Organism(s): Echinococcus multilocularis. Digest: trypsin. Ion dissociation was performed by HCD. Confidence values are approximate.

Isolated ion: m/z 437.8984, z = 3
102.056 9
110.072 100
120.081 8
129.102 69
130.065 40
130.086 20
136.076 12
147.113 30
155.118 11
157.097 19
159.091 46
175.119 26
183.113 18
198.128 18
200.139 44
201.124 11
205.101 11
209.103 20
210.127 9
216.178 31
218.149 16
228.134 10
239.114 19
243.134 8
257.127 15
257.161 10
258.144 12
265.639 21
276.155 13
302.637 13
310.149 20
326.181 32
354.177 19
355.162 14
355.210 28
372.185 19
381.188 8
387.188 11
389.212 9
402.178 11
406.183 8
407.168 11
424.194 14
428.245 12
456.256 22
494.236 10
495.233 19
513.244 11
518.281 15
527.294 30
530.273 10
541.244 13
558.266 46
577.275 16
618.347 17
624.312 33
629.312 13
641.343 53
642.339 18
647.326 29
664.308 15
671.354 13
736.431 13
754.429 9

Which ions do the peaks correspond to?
{"y1 +K": 147.113, "y2 +A": 218.149, "y3 +H": 355.210, "y4 +T": 456.256, "y5 +A": 527.294, "y6 +N": 641.343, "y7 +L": 754.429, "b2 +KA": 200.139, "b3 +G": 257.161, "b4 +D": 372.185, "b5 +W": 558.266, "b6 +L": 671.354, "y1-H2O": 129.102, "y1-NH3": 130.086, "y2-NH3": 201.124, "y6-NH3": 624.312, "b2-NH3": 183.113, "b4-H2O": 354.177, "b4-NH3": 355.162, "b5-NH3": 541.244, "a5": 530.273, "internal-HA": 209.103, "internal-LN": 228.134, "internal-TH": 239.114, "internal-ATH": 310.149, "internal-ATHA": 381.188, "internal-NATH": 424.194, "immonium H": 110.072, "immonium W": 159.091}

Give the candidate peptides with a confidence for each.
KAGDWLNATHAK
Confidence in the match: very strong, 99%
Other candidates: n/a